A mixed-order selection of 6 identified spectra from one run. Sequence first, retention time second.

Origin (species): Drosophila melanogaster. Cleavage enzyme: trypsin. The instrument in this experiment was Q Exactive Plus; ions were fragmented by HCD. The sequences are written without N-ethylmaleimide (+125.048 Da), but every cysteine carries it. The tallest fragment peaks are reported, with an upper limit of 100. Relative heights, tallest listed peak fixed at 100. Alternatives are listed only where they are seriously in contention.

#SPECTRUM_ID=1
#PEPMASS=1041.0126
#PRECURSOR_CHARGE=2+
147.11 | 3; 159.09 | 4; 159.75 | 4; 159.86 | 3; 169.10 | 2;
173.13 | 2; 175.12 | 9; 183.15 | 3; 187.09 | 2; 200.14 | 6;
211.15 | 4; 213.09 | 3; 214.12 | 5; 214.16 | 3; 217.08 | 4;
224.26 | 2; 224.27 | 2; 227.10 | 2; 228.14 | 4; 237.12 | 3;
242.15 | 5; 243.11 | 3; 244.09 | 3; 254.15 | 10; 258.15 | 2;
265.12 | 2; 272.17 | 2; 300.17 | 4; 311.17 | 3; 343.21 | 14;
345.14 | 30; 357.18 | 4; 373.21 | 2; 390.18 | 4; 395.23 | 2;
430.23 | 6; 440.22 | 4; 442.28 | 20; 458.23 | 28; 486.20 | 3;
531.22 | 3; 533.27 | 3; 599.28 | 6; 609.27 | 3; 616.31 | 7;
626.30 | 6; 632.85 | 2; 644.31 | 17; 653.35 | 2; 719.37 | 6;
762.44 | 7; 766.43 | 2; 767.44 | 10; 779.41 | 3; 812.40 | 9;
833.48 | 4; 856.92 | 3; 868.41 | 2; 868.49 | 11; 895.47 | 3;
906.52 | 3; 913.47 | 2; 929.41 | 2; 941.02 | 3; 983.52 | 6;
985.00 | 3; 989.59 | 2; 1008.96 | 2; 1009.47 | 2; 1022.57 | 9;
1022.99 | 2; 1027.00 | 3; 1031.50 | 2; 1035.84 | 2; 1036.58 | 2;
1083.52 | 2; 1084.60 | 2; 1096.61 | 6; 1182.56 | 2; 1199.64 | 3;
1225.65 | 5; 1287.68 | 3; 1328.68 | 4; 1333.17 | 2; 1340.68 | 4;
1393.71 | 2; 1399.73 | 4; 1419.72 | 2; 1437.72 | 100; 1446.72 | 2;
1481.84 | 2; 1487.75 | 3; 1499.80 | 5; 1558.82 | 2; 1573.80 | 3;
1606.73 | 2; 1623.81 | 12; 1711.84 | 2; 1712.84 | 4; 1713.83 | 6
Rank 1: TDQLWPDEIDTPLDVPAR - confident, 99%
What each peak is: 1437.72 (y13); 345.14 (b3); 458.23 (b4); 442.28 (y4); 644.31 (b5); 343.21 (y3); 1623.81 (y14); 868.49 (y8); 767.44 (y7); 175.12 (y1); 812.40 (y14(2+)); 616.31 (a5); 983.52 (y9); 1096.61 (y10); 626.30 (b5-H2O); 719.37 (y13(2+)); 430.23 (a4); 1225.65 (y11); 242.15 (internal-QL); 300.17 (internal-LW); 211.15 (internal-PL); 1340.68 (y12); 440.22 (b4-H2O); 217.08 (b2); 357.18 (internal-DQL); 159.09 (immonium W); 213.09 (internal-PD); 244.09 (internal-DQ); 214.16 (internal-QL-CO); 183.15 (internal-PL-CO); 169.10 (internal-PA); 1419.72 (y13-H2O)
Probably mixed in: TYGDASSAEYAESILQFTK (2+), giving 147.11 (y1); 265.12 (b2); 395.23 (y3); 1036.58 (y9); 1199.64 (y10); 1328.68 (y11)
RT: 194.4 min

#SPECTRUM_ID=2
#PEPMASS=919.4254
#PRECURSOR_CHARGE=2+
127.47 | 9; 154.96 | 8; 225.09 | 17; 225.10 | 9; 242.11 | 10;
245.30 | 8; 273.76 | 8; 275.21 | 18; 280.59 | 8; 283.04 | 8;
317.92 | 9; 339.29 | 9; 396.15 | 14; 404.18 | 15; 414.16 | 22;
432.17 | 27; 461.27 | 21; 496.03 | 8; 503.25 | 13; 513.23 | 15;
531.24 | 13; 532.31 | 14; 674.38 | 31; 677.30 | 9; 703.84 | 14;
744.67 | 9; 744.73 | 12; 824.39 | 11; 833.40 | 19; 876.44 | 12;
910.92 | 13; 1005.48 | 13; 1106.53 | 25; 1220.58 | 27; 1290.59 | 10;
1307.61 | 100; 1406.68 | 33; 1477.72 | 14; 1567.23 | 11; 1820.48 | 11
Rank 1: GDSTAVSNTESDAAAADKK - confident, 99%
What each peak is: 1307.61 (y13); 1406.68 (y14); 674.38 (y7); 1220.58 (y12); 432.17 (b5); 1106.53 (y11); 414.16 (b5-H2O); 461.27 (y4); 833.40 (y17(2+)); 275.21 (y2); 404.18 (a5); 513.23 (b6-H2O); 1477.72 (y15); 703.84 (y14(2+)); 532.31 (y5); 531.24 (b6); 910.92 (precursor-NH3(2+)); 503.25 (y10(2+)); 1005.48 (y10); 876.44 (y9); 824.39 (y17-H2O(2+)); 1290.59 (y13-NH3)
RT: 47.7 min

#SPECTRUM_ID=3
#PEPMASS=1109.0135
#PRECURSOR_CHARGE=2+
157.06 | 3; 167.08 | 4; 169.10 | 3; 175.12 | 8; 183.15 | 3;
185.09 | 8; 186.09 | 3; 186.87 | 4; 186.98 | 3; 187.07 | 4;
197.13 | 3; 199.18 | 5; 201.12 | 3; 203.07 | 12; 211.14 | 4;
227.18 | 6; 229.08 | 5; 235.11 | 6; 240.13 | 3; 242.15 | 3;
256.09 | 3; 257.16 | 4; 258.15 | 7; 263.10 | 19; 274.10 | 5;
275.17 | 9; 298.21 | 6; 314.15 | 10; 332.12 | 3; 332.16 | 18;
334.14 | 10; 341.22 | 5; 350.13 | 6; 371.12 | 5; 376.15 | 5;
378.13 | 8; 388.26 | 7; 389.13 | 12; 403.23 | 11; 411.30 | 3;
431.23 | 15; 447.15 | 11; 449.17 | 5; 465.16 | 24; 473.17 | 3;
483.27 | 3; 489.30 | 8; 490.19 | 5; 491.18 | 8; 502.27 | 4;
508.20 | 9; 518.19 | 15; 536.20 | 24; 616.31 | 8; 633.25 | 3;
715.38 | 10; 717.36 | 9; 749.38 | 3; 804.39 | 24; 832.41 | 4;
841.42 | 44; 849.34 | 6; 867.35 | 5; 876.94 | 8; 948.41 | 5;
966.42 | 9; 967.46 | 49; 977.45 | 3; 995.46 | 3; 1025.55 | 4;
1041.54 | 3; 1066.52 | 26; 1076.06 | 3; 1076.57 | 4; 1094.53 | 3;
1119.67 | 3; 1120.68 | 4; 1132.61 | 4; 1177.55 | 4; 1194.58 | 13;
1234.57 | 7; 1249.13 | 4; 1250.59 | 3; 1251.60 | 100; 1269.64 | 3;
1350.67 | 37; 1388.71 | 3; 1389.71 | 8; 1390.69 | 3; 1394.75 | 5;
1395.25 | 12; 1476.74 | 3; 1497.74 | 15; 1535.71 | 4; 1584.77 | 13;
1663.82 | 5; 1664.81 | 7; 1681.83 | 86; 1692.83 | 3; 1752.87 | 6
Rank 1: SDFDAPSFVGQVYSCTLQK - confident, 99%
What each peak is: 1251.60 (y10); 1681.83 (y14); 967.46 (y7); 841.42 (y14(2+)); 1350.67 (y11); 1066.52 (y8); 536.20 (b5); 465.16 (b4); 804.39 (y6); 263.10 (internal-DF); 332.16 (internal-PSF); 1497.74 (y12); 518.19 (b5-H2O); 431.23 (internal-PSFV); 1584.77 (y13); 1194.58 (y9); 203.07 (b2); 447.15 (b4-H2O); 314.15 (internal-PSF-H2O); 334.14 (internal-FDA); 275.17 (y2); 717.36 (y5); 966.42 (b9); 508.20 (a5); 489.30 (y4); 876.94 (y15(2+)); 616.31 (internal-PSFVGQ); 378.13 (internal-DFD); 185.09 (internal-PS); 258.15 (y2-NH3); 1234.57 (y10-NH3); 1664.81 (y14-NH3); 388.26 (y3); 350.13 (b3); 235.11 (internal-SF); 1752.87 (y15); 849.34 (b8-H2O); 867.35 (b8); 449.17 (internal-DFDA); 1663.82 (y14-H2O); 948.41 (b9-H2O); 257.16 (y2-H2O); 832.41 (y14-H2O(2+)); 167.08 (internal-PS-H2O); 187.07 (internal-DA); 1177.55 (y9-NH3); 242.15 (internal-LQ); 633.25 (b6); 332.12 (b3-H2O); 169.10 (internal-AP); 749.38 (y12(2+)); 186.09 (internal-GQ)
RT: 211.2 min

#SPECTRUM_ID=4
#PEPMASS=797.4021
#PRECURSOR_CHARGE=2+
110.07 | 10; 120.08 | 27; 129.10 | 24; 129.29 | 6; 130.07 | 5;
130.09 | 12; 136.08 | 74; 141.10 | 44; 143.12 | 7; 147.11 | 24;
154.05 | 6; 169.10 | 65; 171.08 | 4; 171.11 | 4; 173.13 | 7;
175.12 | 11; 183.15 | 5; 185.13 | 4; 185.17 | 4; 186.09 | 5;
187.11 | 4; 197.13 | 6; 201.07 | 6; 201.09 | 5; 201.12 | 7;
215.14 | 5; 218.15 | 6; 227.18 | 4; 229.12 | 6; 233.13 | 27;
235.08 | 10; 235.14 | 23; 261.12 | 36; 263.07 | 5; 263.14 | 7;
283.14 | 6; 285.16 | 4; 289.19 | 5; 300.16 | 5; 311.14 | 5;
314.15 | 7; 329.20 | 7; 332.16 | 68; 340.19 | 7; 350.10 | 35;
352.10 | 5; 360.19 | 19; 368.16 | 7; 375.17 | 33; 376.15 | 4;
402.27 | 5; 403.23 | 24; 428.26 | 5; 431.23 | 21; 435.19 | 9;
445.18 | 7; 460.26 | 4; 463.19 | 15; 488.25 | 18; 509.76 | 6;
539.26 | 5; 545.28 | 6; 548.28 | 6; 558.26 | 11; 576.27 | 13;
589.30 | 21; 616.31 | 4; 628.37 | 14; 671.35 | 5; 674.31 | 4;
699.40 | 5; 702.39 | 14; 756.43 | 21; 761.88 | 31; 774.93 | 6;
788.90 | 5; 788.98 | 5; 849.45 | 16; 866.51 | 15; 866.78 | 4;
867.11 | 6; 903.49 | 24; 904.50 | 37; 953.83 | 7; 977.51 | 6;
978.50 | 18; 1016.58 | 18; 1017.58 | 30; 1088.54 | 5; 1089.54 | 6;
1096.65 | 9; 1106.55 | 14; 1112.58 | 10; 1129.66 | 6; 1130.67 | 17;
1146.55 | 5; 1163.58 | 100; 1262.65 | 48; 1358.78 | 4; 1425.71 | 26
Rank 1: APYVGQEFLTLCK - confident, 99%
What each peak is: 1163.58 (y9); 136.08 (immonium Y); 332.16 (b3); 169.10 (b2); 1262.65 (y10); 141.10 (a2); 261.12 (internal-PY); 375.17 (y2); 761.88 (y12(2+)); 233.13 (internal-PY-CO); 120.08 (immonium F); 1425.71 (y11); 403.23 (a4); 129.10 (y1-H2O); 147.11 (y1); 235.14 (internal-YV-CO); 431.23 (b4); 589.30 (y4); 360.19 (internal-PYV); 488.25 (b5); 978.50 (y7); 849.45 (y6); 1106.55 (b10); 702.39 (y5); 130.09 (y1-NH3); 314.15 (b3-H2O); 263.14 (internal-YV); 1089.54 (b10-NH3); 197.13 (internal-LT-H2O); 545.28 (internal-PYVGQ); 1146.55 (y9-NH3); 215.14 (internal-LT); 1088.54 (b10-H2O); 186.09 (internal-GQ); 616.31 (b6); 674.31 (internal-PYVGQE); 285.16 (internal-VGQ); 460.26 (a5)
Probably mixed in: SM(+15.99)DLLLFGAPELAAK (2+), giving 218.15 (y2); 235.08 (b2); 289.19 (y3); 350.10 (b3); 402.27 (y4); 463.19 (b4); 576.27 (b5); 628.37 (y6); 699.40 (y7); 756.43 (y8); 903.49 (y9); 1016.58 (y10); 1129.66 (y11)
RT: 195.9 min

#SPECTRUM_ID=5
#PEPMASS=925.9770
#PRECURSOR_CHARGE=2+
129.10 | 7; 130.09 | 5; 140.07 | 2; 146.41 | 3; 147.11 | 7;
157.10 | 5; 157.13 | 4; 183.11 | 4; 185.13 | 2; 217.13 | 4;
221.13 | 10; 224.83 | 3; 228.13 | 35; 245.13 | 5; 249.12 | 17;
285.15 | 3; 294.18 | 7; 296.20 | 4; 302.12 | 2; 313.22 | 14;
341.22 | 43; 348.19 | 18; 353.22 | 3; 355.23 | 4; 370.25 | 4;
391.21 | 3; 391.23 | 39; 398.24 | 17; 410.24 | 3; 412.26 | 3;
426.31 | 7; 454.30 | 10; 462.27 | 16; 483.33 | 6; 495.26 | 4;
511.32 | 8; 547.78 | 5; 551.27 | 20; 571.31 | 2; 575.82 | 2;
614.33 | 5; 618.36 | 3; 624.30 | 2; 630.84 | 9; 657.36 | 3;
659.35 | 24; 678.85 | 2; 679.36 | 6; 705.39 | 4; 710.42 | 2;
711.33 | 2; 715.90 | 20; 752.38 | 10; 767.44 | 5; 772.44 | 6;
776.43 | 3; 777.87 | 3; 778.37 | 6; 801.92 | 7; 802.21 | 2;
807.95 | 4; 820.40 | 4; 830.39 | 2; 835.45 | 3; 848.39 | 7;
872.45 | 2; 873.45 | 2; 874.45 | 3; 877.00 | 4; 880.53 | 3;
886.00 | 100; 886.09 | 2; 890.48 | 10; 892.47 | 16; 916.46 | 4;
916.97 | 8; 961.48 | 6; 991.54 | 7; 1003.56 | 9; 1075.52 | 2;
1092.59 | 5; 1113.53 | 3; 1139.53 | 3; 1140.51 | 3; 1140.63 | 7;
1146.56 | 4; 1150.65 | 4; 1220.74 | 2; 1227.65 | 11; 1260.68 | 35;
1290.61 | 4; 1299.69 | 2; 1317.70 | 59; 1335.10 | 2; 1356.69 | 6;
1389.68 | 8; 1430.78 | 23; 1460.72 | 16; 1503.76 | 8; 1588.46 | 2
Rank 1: TFVFESHLNASGVAPFK - confident, 99%
What each peak is: 391.23 (y3); 228.13 (internal-GVA); 348.19 (b3); 249.12 (b2); 462.27 (y4); 1460.72 (b14); 1227.65 (y12); 221.13 (a2); 752.38 (y14(2+)); 890.48 (y9); 1003.56 (y10); 916.97 (precursor-H2O(2+)); 1389.68 (b13); 1503.76 (y14); 147.11 (y1); 848.39 (b7); 129.10 (y1-H2O); 801.92 (y15(2+)); 294.18 (y2); 1356.69 (y13); 961.48 (b8); 130.09 (y1-NH3); 614.33 (y12(2+)); 1290.61 (b12); 705.39 (y7); 1146.56 (b10); 495.26 (b4); 820.40 (a7); 618.36 (y6); 776.43 (y8); 1075.52 (b9); 624.30 (b5); 873.45 (y9-NH3); 678.85 (y13(2+)); 711.33 (b6); 830.39 (b7-H2O)
RT: 162.4 min

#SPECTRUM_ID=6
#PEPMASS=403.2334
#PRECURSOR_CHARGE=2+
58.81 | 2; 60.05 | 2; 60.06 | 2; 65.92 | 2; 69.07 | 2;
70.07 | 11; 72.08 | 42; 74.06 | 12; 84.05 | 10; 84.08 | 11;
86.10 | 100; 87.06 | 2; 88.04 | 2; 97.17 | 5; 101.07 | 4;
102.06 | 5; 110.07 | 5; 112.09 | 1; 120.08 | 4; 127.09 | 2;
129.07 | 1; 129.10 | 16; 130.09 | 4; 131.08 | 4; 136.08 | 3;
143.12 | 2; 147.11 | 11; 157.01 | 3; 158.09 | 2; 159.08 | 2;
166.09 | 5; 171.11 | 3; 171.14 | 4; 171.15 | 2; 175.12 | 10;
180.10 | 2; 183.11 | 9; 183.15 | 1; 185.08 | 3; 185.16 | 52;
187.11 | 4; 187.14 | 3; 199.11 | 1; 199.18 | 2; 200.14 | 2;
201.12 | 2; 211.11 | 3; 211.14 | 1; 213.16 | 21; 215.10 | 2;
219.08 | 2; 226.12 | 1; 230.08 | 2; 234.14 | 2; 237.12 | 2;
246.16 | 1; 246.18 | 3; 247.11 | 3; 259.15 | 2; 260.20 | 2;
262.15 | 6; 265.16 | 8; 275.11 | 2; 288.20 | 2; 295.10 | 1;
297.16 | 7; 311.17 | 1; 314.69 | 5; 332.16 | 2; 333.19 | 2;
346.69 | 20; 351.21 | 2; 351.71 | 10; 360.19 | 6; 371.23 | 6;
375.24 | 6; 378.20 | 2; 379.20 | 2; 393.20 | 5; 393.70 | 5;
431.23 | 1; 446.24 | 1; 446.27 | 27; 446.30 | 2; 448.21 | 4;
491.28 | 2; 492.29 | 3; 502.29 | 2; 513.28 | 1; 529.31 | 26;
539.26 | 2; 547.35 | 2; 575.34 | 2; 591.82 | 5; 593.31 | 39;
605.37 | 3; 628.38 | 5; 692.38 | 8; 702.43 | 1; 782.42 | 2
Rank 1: IVM(+15.99)ALSR - confident, 99%
What each peak is: 86.10 (immonium L/I); 185.16 (a2); 72.08 (immonium V); 593.31 (y5); 446.27 (y4); 529.31 (y5-CH4SO); 213.16 (b2); 346.69 (y6(2+)); 175.12 (y1); 183.11 (internal-LS-H2O); 692.38 (y6); 265.16 (y5-CH4SO(2+)); 297.16 (y5(2+)); 360.19 (b3); 371.23 (precursor-CH4SO(2+)); 262.15 (y2); 375.24 (y3); 628.38 (y6-CH4SO); 314.69 (y6-CH4SO(2+)); 247.11 (internal-VM(+15.99)); 201.12 (internal-LS); 158.09 (y1-NH3); 60.05 (immonium S); 219.08 (internal-M(+15.99)A); 332.16 (internal-M(+15.99)AL); 112.09 (immonium R-NH3); 431.23 (b4)
RT: 52.2 min